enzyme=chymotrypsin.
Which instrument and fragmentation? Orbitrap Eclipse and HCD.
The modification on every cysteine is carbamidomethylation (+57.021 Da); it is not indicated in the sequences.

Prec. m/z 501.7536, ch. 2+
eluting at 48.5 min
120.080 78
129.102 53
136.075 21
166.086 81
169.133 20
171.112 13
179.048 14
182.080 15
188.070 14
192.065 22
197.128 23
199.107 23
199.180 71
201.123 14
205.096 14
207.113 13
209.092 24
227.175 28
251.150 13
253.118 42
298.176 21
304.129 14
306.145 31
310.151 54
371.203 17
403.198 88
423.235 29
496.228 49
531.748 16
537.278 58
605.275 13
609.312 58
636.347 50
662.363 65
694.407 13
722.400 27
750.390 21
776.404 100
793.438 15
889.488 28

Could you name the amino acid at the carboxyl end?
Phenylalanine, symbol F.

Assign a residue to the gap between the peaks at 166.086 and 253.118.
The distance between the peaks is 87.032, which fits the residue mass of serine (S), 87.032.

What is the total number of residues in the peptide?
9 residues in total.

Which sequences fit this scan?
TAHLNVNSF, 99%

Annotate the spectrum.
120.080 Imm-F | 166.086 y1 | 253.118 y2 | 310.151 b3 | 423.235 b4 | 537.278 b5 | 636.347 b6 | 750.390 b7

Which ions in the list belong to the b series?
b3, b4, b5, b6 and b7.

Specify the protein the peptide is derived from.
Monofunctional C1-tetrahydrofolate synthase, mitochondrial (MTHFD1L, Q6UB35), residues 441 to 449.